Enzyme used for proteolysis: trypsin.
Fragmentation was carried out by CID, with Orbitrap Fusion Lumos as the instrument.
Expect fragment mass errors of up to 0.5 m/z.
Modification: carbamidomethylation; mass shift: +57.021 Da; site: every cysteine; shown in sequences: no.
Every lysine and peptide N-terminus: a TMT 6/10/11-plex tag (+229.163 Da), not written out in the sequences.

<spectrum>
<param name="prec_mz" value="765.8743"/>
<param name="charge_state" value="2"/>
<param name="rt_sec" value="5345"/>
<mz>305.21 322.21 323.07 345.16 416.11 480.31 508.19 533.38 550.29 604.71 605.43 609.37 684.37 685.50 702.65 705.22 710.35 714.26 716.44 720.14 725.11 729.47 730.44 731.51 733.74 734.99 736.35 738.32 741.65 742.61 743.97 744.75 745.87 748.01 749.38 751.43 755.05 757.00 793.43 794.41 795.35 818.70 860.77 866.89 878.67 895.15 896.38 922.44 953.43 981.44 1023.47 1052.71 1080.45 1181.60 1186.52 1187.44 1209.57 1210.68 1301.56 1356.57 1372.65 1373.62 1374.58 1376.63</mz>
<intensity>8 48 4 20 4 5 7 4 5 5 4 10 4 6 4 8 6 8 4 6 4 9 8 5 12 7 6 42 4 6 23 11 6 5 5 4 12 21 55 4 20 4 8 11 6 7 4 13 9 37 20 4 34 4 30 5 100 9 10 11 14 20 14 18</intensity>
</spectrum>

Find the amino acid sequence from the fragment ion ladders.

Precursor m/z = 765.8743, charge = 2+, neutral mass = 1529.734 Da.

The y series goes from the C-terminus, and its starting value is water plus a proton (19.018):
y2 322.21: +303.19 = possibly F + R, or M(+15.99) + R
y4 550.29: +228.08 = possibly D + L/I, or E + V, or M + P, or N + N
y5 736.35: +186.06 = W
y6 793.43: +57.08 = G
y7 922.44: +129.01 = E
y8 1023.47: +101.03 = T
y9 1186.52: +163.05 = Y
Interval from the last y ion to the full peptide (MH+): 344.22 = D with the terminal +229.16

b ions: N-terminus first, starting mass one proton (1.007):
b1 345.16: +344.15 = D with the terminal +229.16
b2 508.19: +163.03 = Y
b3 609.37: +101.18 = T
b4 738.32: +128.95 = E
b5 795.35: +57.03 = G
b6 981.44: +186.09 = W
b7 1080.45: +99.01 = V
b8 1209.57: +129.12 = E
b9 1356.57: +147.00 = F
Step from the last b ion to MH+ less water: 156.16 = R

Record: peptide DYTEGWVEFR, matched; mass 1529.735 Da, calculated.

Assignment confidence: secure, 99%
Identified fragments: 305.21 = y(2)-NH3 | 322.21 = y(2) | 345.16 = b(1) | 480.31 = a(2) | 508.19 = b(2) | 550.29 = y(4) | 609.37 = b(3) | 710.35 = a(4) | 736.35 = y(5) | 738.32 = b(4) | 757.00 = precursor-H2O++ | 793.43 = y(6) | 794.41 = y(6) 13C | 795.35 = b(5) | 922.44 = y(7) | 953.43 = a(6) | 981.44 = b(6) | 1023.47 = y(8) | 1080.45 = b(7) | 1181.60 = a(8) | 1186.52 = y(9) | 1187.44 = y(9) 13C | 1209.57 = b(8) | 1210.68 = b(8) 13C | 1356.57 = b(9)